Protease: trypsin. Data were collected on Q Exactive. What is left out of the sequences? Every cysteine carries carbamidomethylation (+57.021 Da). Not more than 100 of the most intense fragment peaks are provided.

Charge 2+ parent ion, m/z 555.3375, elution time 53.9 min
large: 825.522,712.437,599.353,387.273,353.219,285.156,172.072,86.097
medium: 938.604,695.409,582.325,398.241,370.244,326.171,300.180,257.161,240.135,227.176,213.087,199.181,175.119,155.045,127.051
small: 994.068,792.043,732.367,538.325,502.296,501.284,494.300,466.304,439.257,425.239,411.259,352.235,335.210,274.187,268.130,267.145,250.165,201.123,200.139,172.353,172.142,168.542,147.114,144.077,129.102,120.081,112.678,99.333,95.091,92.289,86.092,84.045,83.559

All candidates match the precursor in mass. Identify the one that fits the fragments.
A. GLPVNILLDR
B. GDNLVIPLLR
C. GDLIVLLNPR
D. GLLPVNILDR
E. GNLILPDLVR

(E)
Matching b and y ions: 1 for A, 1 for B, 1 for C, 1 for D and 12 for E.

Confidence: confident
Peak annotations:
175.119 y1
274.187 y2
387.273 y3
502.296 y4
599.353 y5
300.180 y5 2+
712.437 y6
825.522 y7
938.604 y8
172.072 b2
285.156 b3
398.241 b4
370.244 y3-NH3
582.325 y5-NH3
695.409 y6-NH3
155.045 b2-NH3
267.145 b3-H2O
268.130 b3-NH3
494.300 b5-NH3
144.077 a2
257.161 a3
199.181 LI-CO internal
213.087 PD internal
227.176 LI internal
326.171 LPD internal
425.239 PDLV internal
439.257 ILPD internal
86.097 imm. L/I